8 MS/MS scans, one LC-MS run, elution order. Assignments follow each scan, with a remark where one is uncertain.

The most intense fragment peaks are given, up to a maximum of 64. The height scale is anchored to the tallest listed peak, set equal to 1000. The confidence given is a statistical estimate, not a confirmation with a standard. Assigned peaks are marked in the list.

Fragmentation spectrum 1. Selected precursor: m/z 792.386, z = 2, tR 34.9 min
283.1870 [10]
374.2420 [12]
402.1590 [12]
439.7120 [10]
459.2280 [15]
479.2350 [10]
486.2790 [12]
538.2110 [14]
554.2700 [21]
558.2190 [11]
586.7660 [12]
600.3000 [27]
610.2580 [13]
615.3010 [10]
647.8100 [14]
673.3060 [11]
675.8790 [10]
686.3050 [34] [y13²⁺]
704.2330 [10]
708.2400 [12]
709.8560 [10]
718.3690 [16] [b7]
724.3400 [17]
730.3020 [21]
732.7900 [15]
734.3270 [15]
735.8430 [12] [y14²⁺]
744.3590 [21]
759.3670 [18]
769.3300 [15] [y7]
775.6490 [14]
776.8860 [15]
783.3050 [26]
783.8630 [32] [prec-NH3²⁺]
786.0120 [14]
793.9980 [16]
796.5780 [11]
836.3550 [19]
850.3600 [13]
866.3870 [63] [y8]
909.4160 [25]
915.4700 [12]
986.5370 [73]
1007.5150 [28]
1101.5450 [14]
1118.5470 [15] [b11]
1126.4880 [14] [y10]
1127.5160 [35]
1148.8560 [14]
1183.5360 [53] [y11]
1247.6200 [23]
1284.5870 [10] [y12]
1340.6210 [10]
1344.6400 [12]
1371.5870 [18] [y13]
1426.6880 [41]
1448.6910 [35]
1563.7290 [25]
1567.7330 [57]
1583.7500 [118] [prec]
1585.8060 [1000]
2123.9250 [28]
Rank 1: IVSTGPYPSESAM[Oxidation]TK, probability 90%
Chemical formula: C68H110N16O25S | Calculated monoisotopic mass: 1582.7549 Da | Backbone bonds with an ion: 8 of 14 | Source protein: Protein-glutamine gamma-glutamyltransferase E (TGM3, Q08188) | Taxon: Homo sapiens | Measured neutral mass: 1582.757 Da

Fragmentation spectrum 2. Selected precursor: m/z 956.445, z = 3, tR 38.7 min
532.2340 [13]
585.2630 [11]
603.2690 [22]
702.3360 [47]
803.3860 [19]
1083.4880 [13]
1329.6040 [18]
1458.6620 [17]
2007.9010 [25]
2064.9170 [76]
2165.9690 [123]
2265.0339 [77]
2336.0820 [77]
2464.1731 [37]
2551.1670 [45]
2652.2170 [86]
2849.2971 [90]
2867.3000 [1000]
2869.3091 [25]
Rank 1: no confident match
Measured neutral mass: 2866.313 Da

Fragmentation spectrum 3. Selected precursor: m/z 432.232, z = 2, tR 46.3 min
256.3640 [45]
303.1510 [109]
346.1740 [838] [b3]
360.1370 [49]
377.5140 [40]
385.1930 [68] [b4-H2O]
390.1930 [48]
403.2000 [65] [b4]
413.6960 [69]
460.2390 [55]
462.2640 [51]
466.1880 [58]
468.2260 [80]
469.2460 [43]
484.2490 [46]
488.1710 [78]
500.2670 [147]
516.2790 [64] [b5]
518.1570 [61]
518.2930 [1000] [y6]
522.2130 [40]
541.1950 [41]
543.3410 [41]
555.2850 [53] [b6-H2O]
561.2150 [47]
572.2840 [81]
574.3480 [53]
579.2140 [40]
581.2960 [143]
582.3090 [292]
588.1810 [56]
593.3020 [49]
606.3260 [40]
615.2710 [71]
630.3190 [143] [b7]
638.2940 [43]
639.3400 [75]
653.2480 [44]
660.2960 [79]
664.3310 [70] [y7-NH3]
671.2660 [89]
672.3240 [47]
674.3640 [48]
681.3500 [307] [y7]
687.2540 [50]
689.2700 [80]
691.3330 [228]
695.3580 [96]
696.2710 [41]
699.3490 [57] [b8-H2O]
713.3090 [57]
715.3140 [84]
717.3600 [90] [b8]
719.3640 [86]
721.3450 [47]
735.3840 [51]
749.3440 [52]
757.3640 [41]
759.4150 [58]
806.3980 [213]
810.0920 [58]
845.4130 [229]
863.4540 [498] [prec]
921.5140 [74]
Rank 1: S[Dehydrated]LYGLGGSK, probability 90%
Chemical formula: C39H62N10O12 | Calculated monoisotopic mass: 862.4549 Da | Backbone bonds with an ion: 6 of 8 | Measured neutral mass: 862.449 Da

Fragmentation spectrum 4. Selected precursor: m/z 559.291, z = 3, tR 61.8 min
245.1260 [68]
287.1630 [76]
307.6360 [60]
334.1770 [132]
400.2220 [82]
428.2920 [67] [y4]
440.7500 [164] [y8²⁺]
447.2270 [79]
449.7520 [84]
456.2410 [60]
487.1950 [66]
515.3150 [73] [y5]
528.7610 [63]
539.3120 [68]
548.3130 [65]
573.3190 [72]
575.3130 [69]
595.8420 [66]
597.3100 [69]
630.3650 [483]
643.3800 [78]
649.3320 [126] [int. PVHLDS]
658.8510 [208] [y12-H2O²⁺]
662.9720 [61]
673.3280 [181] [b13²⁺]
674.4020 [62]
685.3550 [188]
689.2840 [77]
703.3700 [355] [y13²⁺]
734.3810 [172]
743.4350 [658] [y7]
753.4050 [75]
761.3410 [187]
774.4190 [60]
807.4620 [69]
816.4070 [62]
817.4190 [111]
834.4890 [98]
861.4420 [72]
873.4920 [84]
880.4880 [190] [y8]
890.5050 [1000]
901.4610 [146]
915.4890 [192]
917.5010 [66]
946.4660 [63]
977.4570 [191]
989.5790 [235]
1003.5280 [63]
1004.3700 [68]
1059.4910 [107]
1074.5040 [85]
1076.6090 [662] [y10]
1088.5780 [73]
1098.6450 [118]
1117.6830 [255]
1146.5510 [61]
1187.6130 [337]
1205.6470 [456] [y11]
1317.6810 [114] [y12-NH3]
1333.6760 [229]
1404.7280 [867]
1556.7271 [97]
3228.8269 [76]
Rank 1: NGVAQ[Deamidated]EPVHLDSPAIK, probability 85%; or N[Deamidated]GVAQEPVHLDSPAIK, probability 10%
Chemical formula: C73H118N20O25 | Calculated monoisotopic mass: 1674.8577 Da | Backbone bonds with an ion: 8 of 15 | Source protein: Alpha-1B-glycoprotein (A1BG, P04217) | Taxon: Homo sapiens | Measured neutral mass: 1674.851 Da

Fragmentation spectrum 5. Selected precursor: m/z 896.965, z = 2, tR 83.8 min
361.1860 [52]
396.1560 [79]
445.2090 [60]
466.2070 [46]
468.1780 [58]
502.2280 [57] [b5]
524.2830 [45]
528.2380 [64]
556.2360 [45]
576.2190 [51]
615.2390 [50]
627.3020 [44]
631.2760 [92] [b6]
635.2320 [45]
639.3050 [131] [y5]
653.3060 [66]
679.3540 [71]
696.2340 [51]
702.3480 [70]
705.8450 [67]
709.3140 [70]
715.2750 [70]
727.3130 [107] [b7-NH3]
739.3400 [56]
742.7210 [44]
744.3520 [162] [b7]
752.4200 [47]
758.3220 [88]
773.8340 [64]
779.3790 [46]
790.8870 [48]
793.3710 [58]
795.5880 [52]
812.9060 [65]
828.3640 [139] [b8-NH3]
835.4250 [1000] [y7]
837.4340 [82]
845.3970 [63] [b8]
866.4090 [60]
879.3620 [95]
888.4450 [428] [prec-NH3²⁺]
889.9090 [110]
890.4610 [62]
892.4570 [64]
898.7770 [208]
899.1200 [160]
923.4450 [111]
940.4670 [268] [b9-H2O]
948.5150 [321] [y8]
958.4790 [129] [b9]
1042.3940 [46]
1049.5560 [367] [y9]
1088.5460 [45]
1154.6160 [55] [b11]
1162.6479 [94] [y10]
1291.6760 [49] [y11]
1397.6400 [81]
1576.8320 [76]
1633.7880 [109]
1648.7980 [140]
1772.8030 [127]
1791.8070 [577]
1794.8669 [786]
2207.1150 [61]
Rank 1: ATQSNEITIPVTFESR, probability 85%
Chemical formula: C77H125N21O28 | Calculated monoisotopic mass: 1791.9003 Da | Backbone bonds with an ion: 6 of 15 | Source protein: Heat shock protein beta-1 (HSPB1, P04792) | Taxon: Homo sapiens | Measured neutral mass: 1791.915 Da

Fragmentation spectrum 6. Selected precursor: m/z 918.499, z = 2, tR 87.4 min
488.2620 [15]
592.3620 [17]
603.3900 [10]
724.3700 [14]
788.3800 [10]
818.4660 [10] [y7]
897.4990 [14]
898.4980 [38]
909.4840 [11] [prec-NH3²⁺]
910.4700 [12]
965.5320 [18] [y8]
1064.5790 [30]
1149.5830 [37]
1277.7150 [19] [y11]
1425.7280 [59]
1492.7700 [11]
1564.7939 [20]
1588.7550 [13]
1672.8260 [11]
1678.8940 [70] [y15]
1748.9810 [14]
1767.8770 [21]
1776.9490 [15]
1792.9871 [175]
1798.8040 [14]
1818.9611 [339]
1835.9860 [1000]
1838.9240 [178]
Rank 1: RKGTDVNVFNTILTTR with an M+1 precursor, probability 25%; or R[Deamidated]KGTDVNVFNTILTTR, probability 10%
Measured neutral mass: 1834.983 Da (M+1 peak)

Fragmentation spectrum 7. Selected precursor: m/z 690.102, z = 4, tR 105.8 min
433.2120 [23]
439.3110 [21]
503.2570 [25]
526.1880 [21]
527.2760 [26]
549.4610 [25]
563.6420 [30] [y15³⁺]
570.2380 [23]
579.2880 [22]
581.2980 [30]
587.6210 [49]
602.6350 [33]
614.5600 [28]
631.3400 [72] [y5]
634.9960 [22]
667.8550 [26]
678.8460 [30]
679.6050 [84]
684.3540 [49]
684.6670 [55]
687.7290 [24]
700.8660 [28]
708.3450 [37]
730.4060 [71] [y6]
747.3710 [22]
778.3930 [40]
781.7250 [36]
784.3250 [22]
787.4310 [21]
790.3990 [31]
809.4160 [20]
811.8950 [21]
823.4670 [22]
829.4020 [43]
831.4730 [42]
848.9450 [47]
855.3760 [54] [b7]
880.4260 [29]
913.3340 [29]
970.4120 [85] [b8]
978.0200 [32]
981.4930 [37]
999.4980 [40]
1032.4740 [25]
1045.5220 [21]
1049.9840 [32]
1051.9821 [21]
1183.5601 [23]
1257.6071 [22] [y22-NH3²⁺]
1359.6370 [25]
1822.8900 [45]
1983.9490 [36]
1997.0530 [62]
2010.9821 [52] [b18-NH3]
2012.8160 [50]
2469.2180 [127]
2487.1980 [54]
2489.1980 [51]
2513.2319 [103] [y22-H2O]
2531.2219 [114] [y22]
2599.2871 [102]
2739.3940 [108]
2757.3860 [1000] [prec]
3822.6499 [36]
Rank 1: LLEQEFADVIVKPHDPATVDEVLR + an aluminium ion in place of three protons (+23.958 Da) (site open), probability 40%
Measured neutral mass: 2756.379 Da

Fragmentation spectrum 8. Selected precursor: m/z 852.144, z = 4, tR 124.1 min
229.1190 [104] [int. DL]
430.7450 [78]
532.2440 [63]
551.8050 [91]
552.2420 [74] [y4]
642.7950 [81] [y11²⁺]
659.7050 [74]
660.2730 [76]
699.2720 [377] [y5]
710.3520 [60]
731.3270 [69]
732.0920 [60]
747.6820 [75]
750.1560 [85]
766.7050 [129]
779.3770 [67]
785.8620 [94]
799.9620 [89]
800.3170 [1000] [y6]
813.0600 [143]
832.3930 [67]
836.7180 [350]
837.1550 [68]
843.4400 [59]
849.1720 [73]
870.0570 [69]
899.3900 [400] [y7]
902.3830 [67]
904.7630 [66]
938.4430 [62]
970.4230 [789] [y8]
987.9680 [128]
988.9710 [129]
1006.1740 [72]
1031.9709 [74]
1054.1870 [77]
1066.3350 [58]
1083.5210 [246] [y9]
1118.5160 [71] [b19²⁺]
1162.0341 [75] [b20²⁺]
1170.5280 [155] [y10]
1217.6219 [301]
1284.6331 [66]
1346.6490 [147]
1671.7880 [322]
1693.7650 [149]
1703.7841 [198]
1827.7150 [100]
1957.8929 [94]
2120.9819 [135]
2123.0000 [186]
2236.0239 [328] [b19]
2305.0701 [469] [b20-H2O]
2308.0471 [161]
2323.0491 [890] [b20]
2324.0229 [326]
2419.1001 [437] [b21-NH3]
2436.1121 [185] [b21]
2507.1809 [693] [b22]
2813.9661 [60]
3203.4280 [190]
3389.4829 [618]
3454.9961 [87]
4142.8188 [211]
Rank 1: KKM[Dioxidation]DLIDLEDETIDAEVMNSLAVTM[Oxidation]DDFR, probability 20%; or KKMDLIDLEDETIDAEVM[Dioxidation]NSLAVTM[Oxidation]DDFR, probability 10%
Measured neutral mass: 3404.547 Da

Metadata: Sample: Homo sapiens. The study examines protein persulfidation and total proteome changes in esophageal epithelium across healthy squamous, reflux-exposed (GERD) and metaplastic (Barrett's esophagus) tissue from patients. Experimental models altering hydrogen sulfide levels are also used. Sample conditions: material: esophageal biopsy. Proteolysis was carried out with trypsin. Data were collected on timsTOF Pro 2.